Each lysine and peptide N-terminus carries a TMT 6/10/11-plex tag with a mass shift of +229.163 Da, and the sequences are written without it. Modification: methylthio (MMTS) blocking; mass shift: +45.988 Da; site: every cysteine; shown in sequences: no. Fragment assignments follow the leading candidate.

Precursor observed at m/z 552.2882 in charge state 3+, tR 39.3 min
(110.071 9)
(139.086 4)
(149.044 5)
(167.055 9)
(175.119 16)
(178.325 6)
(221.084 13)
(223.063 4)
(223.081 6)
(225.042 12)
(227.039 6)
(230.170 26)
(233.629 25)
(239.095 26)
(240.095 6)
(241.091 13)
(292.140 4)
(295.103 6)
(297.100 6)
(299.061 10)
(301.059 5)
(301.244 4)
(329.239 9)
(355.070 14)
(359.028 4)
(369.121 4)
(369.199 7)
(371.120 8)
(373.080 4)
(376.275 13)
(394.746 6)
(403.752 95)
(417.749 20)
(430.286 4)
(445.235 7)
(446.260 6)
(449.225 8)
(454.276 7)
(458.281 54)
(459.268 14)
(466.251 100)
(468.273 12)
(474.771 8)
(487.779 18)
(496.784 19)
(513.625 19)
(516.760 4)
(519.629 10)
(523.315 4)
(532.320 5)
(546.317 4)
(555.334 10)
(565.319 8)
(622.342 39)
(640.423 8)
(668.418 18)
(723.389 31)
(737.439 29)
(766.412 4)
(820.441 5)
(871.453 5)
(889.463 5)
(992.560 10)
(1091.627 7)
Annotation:
466.25: y4
458.28: b2
622.34: y6
723.39: y7
737.44: b5-H3PO4
230.17: tag ion
233.63: y4(2+)
668.42: b4
175.12: y1
992.56: b8-H3PO4
519.63: p-H3PO4(3+)
555.33: b3
329.24: b1
110.07: immonium H
640.42: a4
565.32: y5
449.23: y4-NH3
369.20: y3
445.24: y9-H3PO4(2+)
1091.63: b9-H3PO4
820.44: y8
889.46: y9-H3PO4
292.14: PGH internal
301.24: a1
430.29: a2
Call: VEPLS(ph)PTGVPGHR
Probability correct: 99%
Other contenders: none
Elemental formula: C67[13C]4H117N19[15N]O23P
Mass error: -0.9 ppm
Intensity explained: 51%
Bond coverage: 11 of 12
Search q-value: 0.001
From protein: Calmodulin-regulated spectrin-associated protein 1 (Camsap1, A2AHC3)
Location: 1065-1077
Species: Mus musculus
Peptide ends: one end was not made by the enzyme
Order not fixed by the main ion series: G11-H12

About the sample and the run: The sample originates from Mus musculus. The sample: strain: C57BL/6J; material: quadriceps muscle; extract: TiO2 phosphopeptide enrichment (acetyl-lysine flow-through); sex: female; mixed groups: young, aged, aged + Corylin, pooled reference. The proteins had been digested by trypsin. What were the spectra measured on? Orbitrap Fusion Lumos.